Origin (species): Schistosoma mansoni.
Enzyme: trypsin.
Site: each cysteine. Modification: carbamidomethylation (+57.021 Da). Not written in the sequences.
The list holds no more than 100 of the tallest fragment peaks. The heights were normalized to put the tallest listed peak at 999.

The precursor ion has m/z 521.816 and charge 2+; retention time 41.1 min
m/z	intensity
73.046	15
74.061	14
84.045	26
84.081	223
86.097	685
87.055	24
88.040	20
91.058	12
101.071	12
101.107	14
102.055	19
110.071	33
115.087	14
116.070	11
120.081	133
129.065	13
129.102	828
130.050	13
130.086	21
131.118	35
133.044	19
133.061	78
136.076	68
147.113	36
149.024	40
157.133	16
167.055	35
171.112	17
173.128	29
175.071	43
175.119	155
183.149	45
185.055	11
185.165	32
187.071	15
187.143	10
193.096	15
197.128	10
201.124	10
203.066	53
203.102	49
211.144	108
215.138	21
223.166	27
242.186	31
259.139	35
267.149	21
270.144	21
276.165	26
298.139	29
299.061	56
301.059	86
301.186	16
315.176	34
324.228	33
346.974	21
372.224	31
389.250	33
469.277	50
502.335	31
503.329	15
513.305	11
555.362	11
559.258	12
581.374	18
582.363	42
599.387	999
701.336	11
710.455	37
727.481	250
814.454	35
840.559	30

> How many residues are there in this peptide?
Peptide length = 9 residues.

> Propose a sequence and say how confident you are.
DSIKPLITR (high)

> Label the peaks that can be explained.
* 599.387 = y5+
* 86.097 = imm L/I
* 727.481 = y6+
* 84.081 = imm K-NH3
* 175.119 = y1+
* 211.144 = int. PL
* 203.066 = b2+
* 183.149 = int. PL-CO
* 175.071 = a2+
* 582.363 = y5-NH3+
* 710.455 = y6-NH3+
* 259.139 = y2-NH3+
* 324.228 = int. PLI
* 389.250 = y3+
* 242.186 = int. IK
* 502.335 = y4+
* 372.224 = y3-NH3+
* 840.559 = y7+
* 173.128 = int. SI-CO
* 298.139 = b3-H2O+
* 276.165 = y2+
* 215.138 = int. IT
* 88.040 = a1+
* 581.374 = y5-H2O+
* 74.061 = imm T
* 101.107 = imm K
* 185.055 = b2-H2O+
* 513.305 = p-NH3++
* 197.128 = int. IT-H2O
* 187.143 = int. IT-CO
* 201.124 = int. SI

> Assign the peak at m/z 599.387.
Peak at m/z 599.387, assigned y5+: the last 5 residues (PLITR), charge 1+.

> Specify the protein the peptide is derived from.
Filamin (A0A5K4E8T7), residues 552 to 560; it is shared, with other genes numbering 4.

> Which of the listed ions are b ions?
b2.

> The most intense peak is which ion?
For m/z 599.387, the assignment is y5+: the last 5 residues (PLITR), charge 1+.